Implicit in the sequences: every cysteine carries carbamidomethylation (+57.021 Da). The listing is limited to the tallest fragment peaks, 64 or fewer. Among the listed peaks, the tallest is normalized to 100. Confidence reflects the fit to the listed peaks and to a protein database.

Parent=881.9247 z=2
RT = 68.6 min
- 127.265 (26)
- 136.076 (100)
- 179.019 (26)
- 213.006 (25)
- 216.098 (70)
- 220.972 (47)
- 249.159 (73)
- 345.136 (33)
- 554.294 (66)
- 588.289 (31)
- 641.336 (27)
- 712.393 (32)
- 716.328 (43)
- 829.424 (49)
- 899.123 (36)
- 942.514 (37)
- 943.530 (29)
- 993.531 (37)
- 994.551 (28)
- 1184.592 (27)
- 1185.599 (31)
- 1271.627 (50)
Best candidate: SQEFSNQLLQSYYR (99%)
Elemental formula: C78H115N21O26; Calculated mass: 1761.8322 Da; Precursor mass error: +1.5 ppm; Matched intensity: 51%; Cleavages seen: 8 of 13
What each peak is: 136.076 = immonium Y, 216.098 = b(2), 345.136 = b(3), 588.289 = y(4), 716.328 = y(5), 829.424 = y(6), 942.514 = y(7), 1184.592 = y(9), 1185.599 = y(9) 13C, 1271.627 = y(10)

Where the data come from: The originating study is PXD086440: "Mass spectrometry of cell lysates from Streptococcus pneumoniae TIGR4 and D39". Species listed for the study: Streptococcus pneumoniae TIGR4 and Streptococcus pneumoniae D39. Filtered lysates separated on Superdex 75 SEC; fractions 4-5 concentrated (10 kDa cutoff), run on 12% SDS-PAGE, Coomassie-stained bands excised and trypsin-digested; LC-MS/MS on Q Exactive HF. Sample details: strain: D39; genotype: wild type; material: cell lysate; extract: size-exclusion fractions 4-5, >10 kDa, SDS-PAGE band. Digestion enzyme: trypsin. The experiment used Q Exactive HF as its mass spectrometer.